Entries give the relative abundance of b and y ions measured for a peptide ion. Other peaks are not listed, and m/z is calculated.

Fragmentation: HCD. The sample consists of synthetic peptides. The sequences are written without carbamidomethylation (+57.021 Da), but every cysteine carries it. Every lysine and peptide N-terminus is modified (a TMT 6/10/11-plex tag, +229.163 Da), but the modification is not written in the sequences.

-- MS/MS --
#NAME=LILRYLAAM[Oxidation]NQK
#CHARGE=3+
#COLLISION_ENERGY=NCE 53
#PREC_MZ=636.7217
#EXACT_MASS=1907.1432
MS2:
343.254 99 <b1>
363.265 35 <b4 2+>
376.276 43 <y1>
444.797 5 <b5 2+>
456.338 100 <b2>
501.339 6 <b6 2+>
504.334 13 <y2>
536.858 7 <b7 2+>
569.422 38 <b3>
572.376 3 <b8 2+>
618.377 11 <y3>
725.523 4 <b4>
888.587 3 <b5>
1001.671 2 <b6>
1072.708 2 <b7>
1532.882 1 <b11>

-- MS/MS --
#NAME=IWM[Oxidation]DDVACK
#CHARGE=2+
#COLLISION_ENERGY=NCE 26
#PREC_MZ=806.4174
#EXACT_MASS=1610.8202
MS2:
343.254 100 <b1>
376.276 36 <y1>
529.334 31 <b2>
536.306 29 <y2>
607.344 34 <y3>
706.412 62 <y4>
791.396 29 <b4>
821.439 46 <y5>
906.423 39 <b5>
936.466 16 <y6>
1005.491 12 <b6>
1076.528 16 <b7>
1083.501 13 <y7>
1269.581 48 <y8>

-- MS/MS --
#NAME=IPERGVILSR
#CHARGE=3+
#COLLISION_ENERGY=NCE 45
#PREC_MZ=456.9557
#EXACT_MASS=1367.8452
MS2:
175.119 82 <y1>
262.151 15 <y2>
343.254 100 <b1>
363.229 11 <b4 2+>
375.235 26 <y3>
391.740 17 <b5 2+>
400.759 10 <y7 2+>
440.307 3 <b2>
441.274 17 <b6 2+>
488.319 30 <y4>
497.816 8 <b7 2+>
513.806 15 <y9 2+>
554.358 3 <b8 2+>
569.350 15 <b3>
587.388 6 <y5>
597.874 2 <b9 2+>
644.409 30 <y6>
881.541 4 <b6>

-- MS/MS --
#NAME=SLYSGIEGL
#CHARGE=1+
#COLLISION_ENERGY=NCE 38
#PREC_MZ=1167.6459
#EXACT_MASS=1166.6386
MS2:
132.102 2 <y1>
189.123 1 <y2>
317.202 100 <b1>
318.166 1 <y3>
430.286 98 <b2>
593.350 63 <b3>
680.382 43 <b4>
737.403 81 <b5>
850.487 20 <b6>
979.530 12 <b7>
1036.551 5 <b8>

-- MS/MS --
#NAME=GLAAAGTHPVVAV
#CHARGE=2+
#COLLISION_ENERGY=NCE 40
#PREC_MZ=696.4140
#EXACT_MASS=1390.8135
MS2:
118.086 6 <y1>
189.123 9 <y2>
287.192 7 <b1>
400.276 18 <b2>
454.761 58 <b8 2+>
471.313 25 <b3>
503.288 13 <b9 2+>
542.350 32 <b4>
552.822 20 <b10 2+>
553.322 20 <y12 2+>
613.387 28 <b5>
670.409 51 <b6>
771.456 100 <b7>
908.515 13 <b8>

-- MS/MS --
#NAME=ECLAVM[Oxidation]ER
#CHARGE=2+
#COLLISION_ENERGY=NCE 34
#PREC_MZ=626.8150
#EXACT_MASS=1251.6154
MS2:
175.119 100 <y1>
304.162 16 <y2>
359.213 41 <b1>
451.197 2 <y3>
519.243 18 <b2>
550.265 3 <y4>
621.302 5 <y5>
632.328 18 <b3>
703.365 35 <b4>
734.387 3 <y6>
802.433 32 <b5>
894.417 6 <y7>
949.468 6 <b6>
1078.511 6 <b7>

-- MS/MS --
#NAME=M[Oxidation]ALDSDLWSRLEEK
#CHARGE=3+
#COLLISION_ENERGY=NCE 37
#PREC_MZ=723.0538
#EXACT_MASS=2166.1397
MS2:
376.276 23 <y1>
377.206 4 <b1>
448.243 2 <b2>
452.277 2 <y5 2+>
495.793 2 <y6 2+>
505.318 18 <y2>
561.327 1 <b3>
588.832 4 <y7 2+>
634.361 16 <y3>
645.374 100 <y8 2+>
676.354 6 <b4>
702.888 4 <y9 2+>
710.858 1 <b10 2+>
746.404 45 <y10 2+>
747.445 26 <y4>
803.917 6 <y11 2+>
831.922 2 <b12 2+>
860.459 10 <y12 2+>
878.413 15 <b6>
895.978 27 <y13 2+>
990.578 2 <y6>
991.497 7 <b7>
1289.741 6 <y8>
1791.878 1 <b13>

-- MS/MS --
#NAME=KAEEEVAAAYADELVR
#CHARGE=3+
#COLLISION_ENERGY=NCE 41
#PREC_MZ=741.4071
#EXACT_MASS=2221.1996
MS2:
175.119 37 <y1>
274.187 4 <y2>
294.218 6 <b1 2+>
329.736 4 <b2 2+>
387.271 14 <y3>
394.258 23 <b3 2+>
458.779 35 <b4 2+>
516.314 43 <y4>
523.300 100 <b5 2+>
572.834 41 <b6 2+>
587.428 5 <b1>
608.353 49 <b7 2+>
631.341 7 <y5>
643.871 33 <b8 2+>
658.465 2 <b2>
679.390 19 <b9 2+>
702.378 11 <y6>
760.922 2 <b10 2+>
787.508 4 <b3>
853.954 3 <b12 2+>
865.441 10 <y7>
916.550 5 <b4>
936.479 11 <y8>
1007.516 11 <y9>
1045.593 9 <b5>
1078.553 13 <y10>
1144.661 3 <b6>
1177.621 5 <y11>
1215.698 2 <b7>
1286.736 2 <b8>
1306.664 2 <y12>
1435.706 2 <y13>
1635.786 2 <y15>

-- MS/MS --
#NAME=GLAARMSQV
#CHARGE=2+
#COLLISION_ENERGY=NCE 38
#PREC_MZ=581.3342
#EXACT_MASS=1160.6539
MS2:
118.086 8 <y1>
246.145 24 <y2>
287.192 54 <b1>
333.177 10 <y3>
349.729 98 <b5 2+>
400.276 56 <b2>
415.249 18 <b6 2+>
458.765 40 <b7 2+>
471.313 100 <b3>
522.795 76 <b8 2+>
542.350 72 <b4>
620.318 10 <y5>
691.356 14 <y6>
698.451 4 <b5>
762.393 36 <y7>
875.477 20 <y8>
916.524 6 <b7>

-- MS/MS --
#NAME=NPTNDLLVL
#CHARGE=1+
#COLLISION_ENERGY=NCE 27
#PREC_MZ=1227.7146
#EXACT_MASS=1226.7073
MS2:
344.213 31 <b1>
441.266 2 <b2>
542.314 8 <b3>
656.357 10 <b4>
771.383 54 <b5>
884.468 53 <b6>
997.552 85 <b7>
1096.620 100 <b8>

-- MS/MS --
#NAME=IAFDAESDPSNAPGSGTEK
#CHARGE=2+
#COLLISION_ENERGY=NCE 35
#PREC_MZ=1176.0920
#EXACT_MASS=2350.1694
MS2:
343.254 32 <b1>
376.276 25 <y1>
414.291 27 <b2>
505.318 9 <y2>
561.360 12 <b3>
606.366 7 <y3>
663.387 13 <y4>
676.387 64 <b4>
747.424 14 <b5>
750.419 8 <y5>
807.441 7 <y6>
876.466 24 <b6>
904.494 100 <y7>
963.498 10 <b7>
975.531 23 <y8>
1078.525 96 <b8>
1089.574 8 <y9>
1176.606 57 <y10>
1262.610 4 <b10>
1273.659 76 <y11>
1376.653 14 <b11>
1388.686 4 <y12>
1447.690 16 <b12>
1475.718 7 <y13>
1604.760 2 <y14>
1675.797 8 <y15>
1790.824 2 <y16>
1937.893 1 <y17>

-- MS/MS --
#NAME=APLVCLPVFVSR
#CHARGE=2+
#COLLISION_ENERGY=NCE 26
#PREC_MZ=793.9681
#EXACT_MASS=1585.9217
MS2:
175.119 6 <y1>
262.151 2 <y2>
301.207 100 <b1>
398.260 2 <b2>
508.288 2 <y4>
511.344 5 <b3>
610.413 11 <b4>
643.868 26 <y11 2+>
704.409 12 <y6>
770.443 6 <b5>
883.527 14 <b6>
977.524 14 <y8>
1076.592 7 <y9>
1189.676 2 <y10>
1226.717 2 <b9>
1286.729 82 <y11>
1325.785 3 <b10>